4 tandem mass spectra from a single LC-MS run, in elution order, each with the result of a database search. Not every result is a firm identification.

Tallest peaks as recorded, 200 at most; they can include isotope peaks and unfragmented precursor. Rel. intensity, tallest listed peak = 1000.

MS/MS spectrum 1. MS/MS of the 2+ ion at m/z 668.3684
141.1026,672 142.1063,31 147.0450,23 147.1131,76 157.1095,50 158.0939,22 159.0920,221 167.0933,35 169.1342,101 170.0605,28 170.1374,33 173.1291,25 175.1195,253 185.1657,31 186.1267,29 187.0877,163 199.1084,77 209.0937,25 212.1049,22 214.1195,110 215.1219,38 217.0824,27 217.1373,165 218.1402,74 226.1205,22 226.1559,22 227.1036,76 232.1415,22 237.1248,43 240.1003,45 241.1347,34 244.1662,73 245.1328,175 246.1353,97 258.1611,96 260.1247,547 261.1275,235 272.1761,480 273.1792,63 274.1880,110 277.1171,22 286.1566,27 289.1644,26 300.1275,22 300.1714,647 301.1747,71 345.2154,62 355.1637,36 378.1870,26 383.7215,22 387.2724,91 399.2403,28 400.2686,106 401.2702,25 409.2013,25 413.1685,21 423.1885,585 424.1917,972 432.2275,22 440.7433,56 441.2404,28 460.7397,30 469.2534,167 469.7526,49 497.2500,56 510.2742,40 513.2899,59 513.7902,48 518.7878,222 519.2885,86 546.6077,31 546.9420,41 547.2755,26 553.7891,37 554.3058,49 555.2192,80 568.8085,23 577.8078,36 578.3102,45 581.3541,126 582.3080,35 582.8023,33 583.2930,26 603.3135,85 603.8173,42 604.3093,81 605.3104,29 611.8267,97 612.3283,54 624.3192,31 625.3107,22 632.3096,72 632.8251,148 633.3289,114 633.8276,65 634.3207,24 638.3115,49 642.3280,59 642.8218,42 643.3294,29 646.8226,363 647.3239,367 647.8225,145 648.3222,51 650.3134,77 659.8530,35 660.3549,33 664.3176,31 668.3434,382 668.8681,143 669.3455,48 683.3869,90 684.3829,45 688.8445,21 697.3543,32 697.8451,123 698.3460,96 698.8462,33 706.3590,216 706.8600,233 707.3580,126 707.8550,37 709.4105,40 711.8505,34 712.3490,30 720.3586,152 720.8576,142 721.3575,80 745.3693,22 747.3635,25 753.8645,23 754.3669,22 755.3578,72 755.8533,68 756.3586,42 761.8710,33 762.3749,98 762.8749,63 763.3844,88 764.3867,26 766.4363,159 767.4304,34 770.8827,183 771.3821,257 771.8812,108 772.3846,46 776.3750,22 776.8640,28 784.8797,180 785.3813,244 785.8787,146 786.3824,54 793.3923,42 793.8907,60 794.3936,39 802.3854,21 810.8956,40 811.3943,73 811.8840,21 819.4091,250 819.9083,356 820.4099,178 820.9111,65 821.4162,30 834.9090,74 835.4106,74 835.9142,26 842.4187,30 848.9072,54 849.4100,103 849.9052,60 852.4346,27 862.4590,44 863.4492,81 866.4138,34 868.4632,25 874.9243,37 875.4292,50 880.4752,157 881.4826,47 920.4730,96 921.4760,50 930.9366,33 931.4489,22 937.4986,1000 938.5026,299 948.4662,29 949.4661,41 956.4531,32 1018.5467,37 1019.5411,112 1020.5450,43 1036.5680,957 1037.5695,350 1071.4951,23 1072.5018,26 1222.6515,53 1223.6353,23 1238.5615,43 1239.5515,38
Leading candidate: LWVGNGQH[Carbamidomethyl]IVR
Estimated confidence: 90%
Elemental formula: C60H94N20O15; Precursor mass error: +1.1 ppm
Peak labels: 157.11 (y1-H2O) | 158.09 (y1-NH3) | 159.09 (Imm-W) | 175.12 (y1) | 272.18 (a2) | 273.18 (a2 isotope) | 274.19 (y2) | 300.17 (b2) | 301.17 (b2 isotope) | 383.72 (y6 2+) | 387.27 (y3) | 399.24 (b3) | 432.23 (y7-NH3 2+) | 440.74 (y7 2+) | 460.74 (y8-NH3 2+) | 469.25 (y8 2+) | 469.75 (y8 2+ isotope) | 510.27 (y9-NH3 2+) | 518.79 (y9 2+) | 519.29 (y9 2+ isotope) | 581.35 (y4) | 603.31 (y10-NH3 2+) | 603.82 (y10-NH3 2+ isotope) | 611.83 (y10 2+) | 612.33 (y10 2+ isotope) | 659.85 (precursor-NH3 2+) | 660.35 (precursor-NH3 2+ isotope) | 709.41 (y5) | 766.44 (y6) | 863.45 (y7-NH3) | 880.48 (y7) | 881.48 (y7 isotope) | 920.47 (y8-NH3) | 921.48 (a8) | 937.50 (y8) | 938.50 (y8 isotope) | 949.47 (b8) | 1019.54 (y9-NH3) | 1020.55 (y9-NH3 isotope) | 1036.57 (y9) | 1037.57 (y9 isotope) | 1222.65 (y10)

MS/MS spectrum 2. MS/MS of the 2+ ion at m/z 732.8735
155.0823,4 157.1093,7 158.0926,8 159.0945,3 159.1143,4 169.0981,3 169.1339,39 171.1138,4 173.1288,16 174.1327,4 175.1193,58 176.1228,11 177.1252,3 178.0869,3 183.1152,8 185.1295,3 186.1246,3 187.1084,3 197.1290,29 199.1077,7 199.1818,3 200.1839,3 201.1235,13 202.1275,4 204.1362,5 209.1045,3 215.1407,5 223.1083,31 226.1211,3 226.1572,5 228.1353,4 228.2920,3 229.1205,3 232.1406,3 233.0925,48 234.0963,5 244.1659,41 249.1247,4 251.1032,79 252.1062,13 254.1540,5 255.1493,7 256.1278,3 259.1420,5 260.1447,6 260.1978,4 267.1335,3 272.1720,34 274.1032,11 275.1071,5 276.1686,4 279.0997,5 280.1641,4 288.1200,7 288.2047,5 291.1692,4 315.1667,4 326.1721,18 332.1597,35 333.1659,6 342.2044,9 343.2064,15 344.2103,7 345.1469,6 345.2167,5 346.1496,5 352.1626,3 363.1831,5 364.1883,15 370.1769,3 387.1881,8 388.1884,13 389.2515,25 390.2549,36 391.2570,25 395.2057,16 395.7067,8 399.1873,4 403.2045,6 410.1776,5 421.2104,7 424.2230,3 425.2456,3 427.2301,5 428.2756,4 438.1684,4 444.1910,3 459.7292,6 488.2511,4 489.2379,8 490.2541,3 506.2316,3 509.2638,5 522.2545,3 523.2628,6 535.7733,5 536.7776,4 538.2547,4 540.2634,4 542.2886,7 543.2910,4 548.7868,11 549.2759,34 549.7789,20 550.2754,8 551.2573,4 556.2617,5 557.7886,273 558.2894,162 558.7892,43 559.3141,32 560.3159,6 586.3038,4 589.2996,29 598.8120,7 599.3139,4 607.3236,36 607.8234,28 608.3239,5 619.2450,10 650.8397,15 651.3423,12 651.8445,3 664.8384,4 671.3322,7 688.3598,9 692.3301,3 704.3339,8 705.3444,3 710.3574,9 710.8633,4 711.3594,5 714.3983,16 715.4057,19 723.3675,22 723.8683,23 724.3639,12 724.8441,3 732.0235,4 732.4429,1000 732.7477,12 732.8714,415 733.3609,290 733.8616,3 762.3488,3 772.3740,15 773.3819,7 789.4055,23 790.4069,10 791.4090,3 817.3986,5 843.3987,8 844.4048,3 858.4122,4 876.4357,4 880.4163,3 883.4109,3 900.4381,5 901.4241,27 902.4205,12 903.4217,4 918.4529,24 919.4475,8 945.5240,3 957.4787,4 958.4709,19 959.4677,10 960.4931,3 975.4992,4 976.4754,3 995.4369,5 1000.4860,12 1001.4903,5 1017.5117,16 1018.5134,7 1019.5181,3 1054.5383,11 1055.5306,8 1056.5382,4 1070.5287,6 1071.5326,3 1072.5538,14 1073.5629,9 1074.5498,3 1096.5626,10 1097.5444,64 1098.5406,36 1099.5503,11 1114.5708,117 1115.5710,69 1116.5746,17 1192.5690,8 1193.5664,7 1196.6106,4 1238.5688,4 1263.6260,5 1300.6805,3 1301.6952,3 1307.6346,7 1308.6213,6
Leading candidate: YSVPVETEMRPR picked at isotope +1
Estimated confidence: 99%
Elemental formula: C63H102N18O20S
Peak labels: 157.11 (y1-H2O) | 158.09 (y1-NH3) | 159.11 (internal-SV-CO) | 169.10 (internal-SV-H2O) | 169.13 (internal-VP-CO) | 175.12 (y1) | 176.12 (y1 isotope) | 177.13 (y1 2nd isotope) | 187.11 (internal-SV) | 197.13 (internal-VP) | 201.12 (internal-VE-CO) | 202.13 (internal-VE-CO isotope) | 223.11 (a2) | 229.12 (internal-VE) | 233.09 (b2-H2O) | 234.10 (b2-H2O isotope) | 251.10 (b2) | 252.11 (b2 isotope) | 255.15 (y2-NH3) | 272.17 (y2) | 326.17 (internal-PVE) | 332.16 (b3-H2O) | 333.17 (b3-H2O isotope) | 395.21 (y6 2+) | 395.71 (y6 2+ isotope) | 428.28 (y3) | 459.73 (y7 2+) | 509.26 (y8 2+) | 542.29 (y4-NH3) | 543.29 (y4-NH3 isotope) | 548.79 (y9-H2O 2+) | 549.28 (y9-NH3 2+) | 549.78 (y9-NH3 2+ isotope) | 550.28 (y9-NH3 2+ 2nd isotope) | 556.26 (internal-PVETE) | 557.79 (y9 2+) | 558.29 (y9 2+ isotope) | 558.79 (y9 2+ 2nd isotope) | 559.31 (y4) | 560.32 (y4 isotope) | 598.81 (y10-NH3 2+) | 599.31 (y10-NH3 2+ isotope) | 607.32 (y10 2+) | 607.82 (y10 2+ isotope) | 608.32 (y10 2+ 2nd isotope) | 650.84 (y11 2+) | 651.34 (y11 2+ isotope) | 651.84 (y11 2+ 2nd isotope) | 671.33 (y5-NH3) | 688.36 (y5) | 723.37 (precursor-H2O 2+) | 723.87 (precursor-H2O 2+ isotope) | 724.36 (precursor-H2O 2+ 2nd isotope) | 772.37 (y6-NH3) | 773.38 (y6-NH3 isotope) | 789.41 (y6) | 790.41 (y6 isotope) | 791.41 (y6 2nd isotope) | 900.44 (y7-H2O) | 901.42 (y7-NH3) | 902.42 (y7-NH3 isotope) | 903.42 (y7-NH3 2nd isotope) | 918.45 (y7) | 1000.49 (y8-NH3) | 1001.49 (y8-NH3 isotope) | 1017.51 (y8) | 1018.51 (y8 isotope) | 1019.52 (y8 2nd isotope) | 1096.56 (y9-H2O) | 1097.54 (y9-NH3) | 1098.54 (y9-NH3 isotope) | 1099.55 (y9-NH3 2nd isotope) | 1114.57 (y9) | 1115.57 (y9 isotope) | 1116.57 (y9 2nd isotope) | 1192.57 (b10) | 1193.57 (b10 isotope) | 1196.61 (y10-NH3) | 1300.68 (y11) | 1301.70 (y11 isotope)

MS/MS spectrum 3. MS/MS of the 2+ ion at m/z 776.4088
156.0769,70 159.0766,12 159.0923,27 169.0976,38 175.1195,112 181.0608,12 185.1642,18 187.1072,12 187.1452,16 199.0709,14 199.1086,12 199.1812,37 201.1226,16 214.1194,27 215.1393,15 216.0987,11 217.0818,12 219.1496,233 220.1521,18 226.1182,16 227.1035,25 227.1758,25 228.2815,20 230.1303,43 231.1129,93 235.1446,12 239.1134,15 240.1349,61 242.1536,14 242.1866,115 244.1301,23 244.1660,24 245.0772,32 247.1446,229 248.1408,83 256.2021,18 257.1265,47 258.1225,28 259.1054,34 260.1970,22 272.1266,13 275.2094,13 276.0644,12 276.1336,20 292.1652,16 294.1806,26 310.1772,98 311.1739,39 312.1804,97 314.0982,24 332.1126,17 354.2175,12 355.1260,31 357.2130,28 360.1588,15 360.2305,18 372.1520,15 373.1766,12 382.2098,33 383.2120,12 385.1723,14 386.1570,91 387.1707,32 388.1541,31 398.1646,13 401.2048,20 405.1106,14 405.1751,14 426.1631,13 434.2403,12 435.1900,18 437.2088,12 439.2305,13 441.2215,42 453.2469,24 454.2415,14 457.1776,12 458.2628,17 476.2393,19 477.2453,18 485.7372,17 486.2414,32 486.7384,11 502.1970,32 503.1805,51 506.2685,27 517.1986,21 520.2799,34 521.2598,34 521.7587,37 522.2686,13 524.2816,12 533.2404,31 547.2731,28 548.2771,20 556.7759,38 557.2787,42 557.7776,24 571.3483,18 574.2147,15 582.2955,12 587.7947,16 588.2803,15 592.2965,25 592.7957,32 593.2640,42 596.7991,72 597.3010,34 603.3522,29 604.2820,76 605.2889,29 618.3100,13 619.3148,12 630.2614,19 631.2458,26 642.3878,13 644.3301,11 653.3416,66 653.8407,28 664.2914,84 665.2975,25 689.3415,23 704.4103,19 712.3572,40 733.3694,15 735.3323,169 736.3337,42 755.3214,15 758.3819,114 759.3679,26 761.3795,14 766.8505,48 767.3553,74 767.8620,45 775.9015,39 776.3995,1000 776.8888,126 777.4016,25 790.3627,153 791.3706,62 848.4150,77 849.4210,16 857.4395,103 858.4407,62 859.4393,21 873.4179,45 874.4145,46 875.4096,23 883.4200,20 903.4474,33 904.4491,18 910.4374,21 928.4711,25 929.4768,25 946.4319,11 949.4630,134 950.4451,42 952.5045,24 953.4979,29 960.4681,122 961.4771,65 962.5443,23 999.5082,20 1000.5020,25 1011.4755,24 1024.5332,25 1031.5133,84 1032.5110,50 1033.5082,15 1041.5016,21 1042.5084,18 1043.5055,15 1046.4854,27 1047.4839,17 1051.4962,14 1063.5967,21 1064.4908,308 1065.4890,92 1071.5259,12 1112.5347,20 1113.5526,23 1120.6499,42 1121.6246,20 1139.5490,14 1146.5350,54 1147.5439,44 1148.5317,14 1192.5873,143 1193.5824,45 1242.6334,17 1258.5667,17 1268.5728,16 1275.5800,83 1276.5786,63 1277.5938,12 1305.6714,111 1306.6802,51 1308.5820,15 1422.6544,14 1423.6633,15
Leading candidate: FVLKDTIAAN[Ammonia-loss]GEYK
Estimated confidence: 70%
Peak labels: 219.15 (a2) | 220.15 (a2 isotope) | 247.14 (b2) | 292.17 (y2-H2O) | 310.18 (y2) | 355.13 (internal-AN[Ammonia-loss]GE) | 357.21 (internal-LKD) | 360.23 (b3) | 401.20 (internal-DTIA) | 458.26 (internal-LKDT) | 520.28 (b10-NH3 2+) | 587.79 (y11-H2O 2+) | 588.28 (y11-NH3 2+) | 593.26 (y5) | 596.80 (y11 2+) | 597.30 (y11 2+ isotope) | 603.35 (b5) | 644.33 (y12-H2O 2+) | 653.34 (y12 2+) | 653.84 (y12 2+ isotope) | 664.29 (y6) | 665.30 (y6 isotope) | 735.33 (y7) | 736.33 (y7 isotope) | 848.42 (y8) | 849.42 (y8 isotope) | 949.46 (y9) | 1046.49 (y10-H2O) | 1047.48 (y10-H2O isotope) | 1064.49 (y10) | 1065.49 (y10 isotope) | 1192.59 (y11) | 1193.58 (y11 isotope) | 1242.63 (b12) | 1305.67 (y12) | 1306.68 (y12 isotope)

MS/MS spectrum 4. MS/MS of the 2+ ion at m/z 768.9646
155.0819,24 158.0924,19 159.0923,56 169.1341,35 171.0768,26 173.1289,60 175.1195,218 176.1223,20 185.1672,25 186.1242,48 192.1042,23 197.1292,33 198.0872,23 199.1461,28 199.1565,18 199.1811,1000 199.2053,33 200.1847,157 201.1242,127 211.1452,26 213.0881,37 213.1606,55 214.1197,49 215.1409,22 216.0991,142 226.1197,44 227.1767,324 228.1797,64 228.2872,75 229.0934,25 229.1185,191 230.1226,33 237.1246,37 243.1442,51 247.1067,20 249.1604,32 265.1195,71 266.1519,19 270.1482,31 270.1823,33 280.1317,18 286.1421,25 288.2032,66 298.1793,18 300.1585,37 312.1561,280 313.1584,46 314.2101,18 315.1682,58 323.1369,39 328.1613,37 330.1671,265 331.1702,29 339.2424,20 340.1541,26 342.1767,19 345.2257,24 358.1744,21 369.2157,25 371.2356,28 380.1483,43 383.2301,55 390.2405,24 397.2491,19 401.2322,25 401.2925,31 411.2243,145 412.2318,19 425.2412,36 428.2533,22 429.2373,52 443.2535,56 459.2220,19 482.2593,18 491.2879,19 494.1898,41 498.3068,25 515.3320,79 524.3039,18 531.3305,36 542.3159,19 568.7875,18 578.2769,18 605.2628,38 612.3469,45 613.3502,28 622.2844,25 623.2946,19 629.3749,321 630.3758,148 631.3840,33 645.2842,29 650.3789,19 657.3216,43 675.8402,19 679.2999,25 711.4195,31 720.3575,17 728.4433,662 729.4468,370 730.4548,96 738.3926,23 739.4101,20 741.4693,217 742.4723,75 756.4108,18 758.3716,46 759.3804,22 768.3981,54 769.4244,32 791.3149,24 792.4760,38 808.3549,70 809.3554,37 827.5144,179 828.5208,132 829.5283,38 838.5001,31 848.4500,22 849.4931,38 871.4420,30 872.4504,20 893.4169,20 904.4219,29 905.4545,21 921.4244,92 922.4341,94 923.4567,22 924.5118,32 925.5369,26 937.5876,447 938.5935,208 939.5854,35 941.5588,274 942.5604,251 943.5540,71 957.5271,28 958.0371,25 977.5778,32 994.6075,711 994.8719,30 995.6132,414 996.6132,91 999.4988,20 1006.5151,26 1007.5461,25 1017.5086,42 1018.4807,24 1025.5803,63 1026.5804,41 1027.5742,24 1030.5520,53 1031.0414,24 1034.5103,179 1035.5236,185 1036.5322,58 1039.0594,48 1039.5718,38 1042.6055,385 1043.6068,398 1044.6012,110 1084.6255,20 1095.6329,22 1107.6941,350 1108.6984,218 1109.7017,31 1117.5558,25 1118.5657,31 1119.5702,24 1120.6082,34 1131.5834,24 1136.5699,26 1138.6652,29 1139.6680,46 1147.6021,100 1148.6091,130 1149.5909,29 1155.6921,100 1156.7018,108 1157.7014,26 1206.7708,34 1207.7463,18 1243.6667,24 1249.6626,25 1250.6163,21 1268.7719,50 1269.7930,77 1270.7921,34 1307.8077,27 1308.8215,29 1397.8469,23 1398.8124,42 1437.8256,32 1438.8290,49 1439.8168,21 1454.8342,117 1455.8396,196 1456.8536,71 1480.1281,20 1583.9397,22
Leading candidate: VETVLGPVPISVLGR picked at isotope +1
Estimated confidence: 99%
Elemental formula: C70H122N18O20
Peak labels: 158.09 (y1-NH3) | 175.12 (y1) | 176.12 (y1 isotope) | 201.12 (a2) | 229.12 (b2) | 230.12 (b2 isotope) | 270.18 (internal-VLG) | 298.18 (internal-PIS) | 312.16 (b3-H2O) | 313.16 (b3-H2O isotope) | 314.21 (internal-TVL) | 330.17 (b3) | 331.17 (b3 isotope) | 345.23 (y3) | 371.24 (y7 2+) | 397.25 (internal-VPIS) | 411.22 (b4-H2O) | 412.23 (b4-H2O isotope) | 429.24 (b4) | 443.25 (internal-ETVL) | 524.30 (b5-H2O) | 531.33 (y5) | 542.32 (b5) | 741.47 (y7) | 742.47 (y7 isotope) | 937.59 (y9) | 938.59 (y9 isotope) | 977.58 (y10-NH3) | 994.61 (y10) | 995.61 (y10 isotope) | 996.61 (y10 2nd isotope) | 1107.69 (y11) | 1108.70 (y11 isotope) | 1109.70 (y11 2nd isotope) | 1206.77 (y12) | 1307.81 (y13) | 1308.82 (y13 isotope)

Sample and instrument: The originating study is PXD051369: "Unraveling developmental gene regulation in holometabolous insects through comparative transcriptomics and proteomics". Sample origin: Bombyx mori. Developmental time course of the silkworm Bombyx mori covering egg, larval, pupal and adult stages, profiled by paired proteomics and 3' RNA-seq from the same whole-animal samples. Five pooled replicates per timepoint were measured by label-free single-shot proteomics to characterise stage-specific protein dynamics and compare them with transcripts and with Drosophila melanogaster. Cryo-milled whole animals lysed in LDS/DTT, short NuPAGE gel run, in-gel trypsin digestion, C18 StageTips; 50 cm C18 nanoLC, Orbitrap Exploris 480, positive mode, top-20 DDA; MaxQuant LFQ. Experimental condition: material: whole animal; time: pupa, day 3 post-pupation; stage: pupa. Proteolysis was carried out with trypsin. Tandem mass spectra were obtained on Orbitrap Exploris 480 by means of HCD fragmentation.